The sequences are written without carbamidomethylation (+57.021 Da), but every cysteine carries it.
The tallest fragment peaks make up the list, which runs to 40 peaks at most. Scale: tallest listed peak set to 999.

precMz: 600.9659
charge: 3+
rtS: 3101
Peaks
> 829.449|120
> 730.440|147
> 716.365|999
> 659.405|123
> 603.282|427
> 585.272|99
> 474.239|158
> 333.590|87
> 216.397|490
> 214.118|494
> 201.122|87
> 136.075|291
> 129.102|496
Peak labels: y4 (474.239); y5 (603.282); y6 (716.365); y7 (829.449); b2 (214.118); y5-H2O (585.272); IS internal (201.122)
Suggested sequence: VNISDSQNNILEQGNR
Posterior probability: 0.90
Not ruled out: none
Modifications: none
Monoisotopic mass: 1799.8762 Da
Error: -0.2 ppm
Matched intensity: 59%
Cleavages seen: 5 of 15
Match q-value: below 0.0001
From protein: Dextranase (dexA, Q54443)
Organism: Streptococcus mutans
Order not shown by the fragments: V1-N2, I3-N9, Q13-R16

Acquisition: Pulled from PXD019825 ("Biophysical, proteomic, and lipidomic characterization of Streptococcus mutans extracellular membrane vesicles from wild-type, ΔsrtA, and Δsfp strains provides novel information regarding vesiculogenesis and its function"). Species of origin: Streptococcus mutans serotype C. Sample conditions: material: cytoplasmic membrane; medium: Terleckyj defined medium; genotype: srtA deletion. Proteins were cut into peptides with trypsin. The experiment used Q Exactive HF as its mass spectrometer.